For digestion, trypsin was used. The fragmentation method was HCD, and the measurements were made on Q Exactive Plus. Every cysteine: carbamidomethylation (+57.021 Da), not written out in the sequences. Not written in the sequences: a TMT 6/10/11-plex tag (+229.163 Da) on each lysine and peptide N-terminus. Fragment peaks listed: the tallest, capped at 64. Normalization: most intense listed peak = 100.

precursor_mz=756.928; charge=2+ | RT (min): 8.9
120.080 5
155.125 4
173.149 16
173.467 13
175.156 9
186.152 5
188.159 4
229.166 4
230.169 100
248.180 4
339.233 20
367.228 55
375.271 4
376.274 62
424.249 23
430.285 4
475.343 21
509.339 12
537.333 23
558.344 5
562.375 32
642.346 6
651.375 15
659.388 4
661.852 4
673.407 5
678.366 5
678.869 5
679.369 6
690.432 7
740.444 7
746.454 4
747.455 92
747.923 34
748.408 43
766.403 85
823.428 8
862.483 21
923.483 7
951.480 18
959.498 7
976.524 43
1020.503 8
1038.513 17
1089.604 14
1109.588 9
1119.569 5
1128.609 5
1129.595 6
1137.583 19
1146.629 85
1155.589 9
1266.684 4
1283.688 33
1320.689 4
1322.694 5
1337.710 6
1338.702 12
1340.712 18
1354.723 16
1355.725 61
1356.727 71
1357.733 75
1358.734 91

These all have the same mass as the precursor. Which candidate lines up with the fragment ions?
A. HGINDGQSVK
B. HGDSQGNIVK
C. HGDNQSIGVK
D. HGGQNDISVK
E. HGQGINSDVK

Answer: A

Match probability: 99%
Ions assigned:
230.169  tag ion
339.233  a1
367.228  b1
376.274  y1
424.249  b2
475.343  y2
509.339  a3
537.333  b3
562.375  y3
651.375  b4
673.407  y4-NH3
690.432  y4
747.455  y5
747.923  p-H2O^2
748.408  p-NH3^2
766.403  b5
823.428  b6
862.483  y6
923.483  a7
951.480  b7
959.498  y7-NH3
976.524  y7
1020.503  b8-H2O
1038.513  b8
1089.604  y8
1109.588  a9
1119.569  b9-H2O
1128.609  y9-H2O
1129.595  y9-NH3
1137.583  b9
1146.629  y9